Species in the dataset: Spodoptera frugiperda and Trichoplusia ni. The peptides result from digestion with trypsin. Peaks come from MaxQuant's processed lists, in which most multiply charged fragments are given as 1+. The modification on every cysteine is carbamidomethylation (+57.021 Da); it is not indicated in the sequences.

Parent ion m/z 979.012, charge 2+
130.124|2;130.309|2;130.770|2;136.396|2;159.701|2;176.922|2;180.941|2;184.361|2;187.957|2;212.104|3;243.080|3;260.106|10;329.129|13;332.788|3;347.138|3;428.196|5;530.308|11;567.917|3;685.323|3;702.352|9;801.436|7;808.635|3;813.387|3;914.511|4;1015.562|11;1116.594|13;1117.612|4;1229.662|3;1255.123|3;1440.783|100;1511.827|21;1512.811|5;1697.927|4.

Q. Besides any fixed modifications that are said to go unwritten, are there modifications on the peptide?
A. Modifications to report: none.

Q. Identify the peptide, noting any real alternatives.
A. MQSVAPNLTTLVGDQVGAR
Reliability: secure

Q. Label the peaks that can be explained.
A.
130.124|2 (unknown);130.309|2 (unknown);130.770|2 (unknown);136.396|2 (unknown);159.701|2 (unknown);176.922|2 (unknown);180.941|2 (unknown);184.361|2 (unknown);187.957|2 (unknown);212.104|3 (internal PN);243.080|3 (b2-NH3);260.106|10 (b2);329.129|13 (b3-H2O);332.788|3 (unknown);347.138|3 (b3);428.196|5 (b4-H2O);530.308|11 (y5);567.917|3 (unknown);685.323|3 (y7-NH3);702.352|9 (y7);801.436|7 (y8);808.635|3 (unknown);813.387|3 (unknown);914.511|4 (y9);1015.562|11 (y10);1116.594|13 (y11);1117.612|4 (unknown);1229.662|3 (unknown);1255.123|3 (unknown);1440.783|100 (y14);1511.827|21 (y15);1512.811|5 (unknown);1697.927|4 (y17).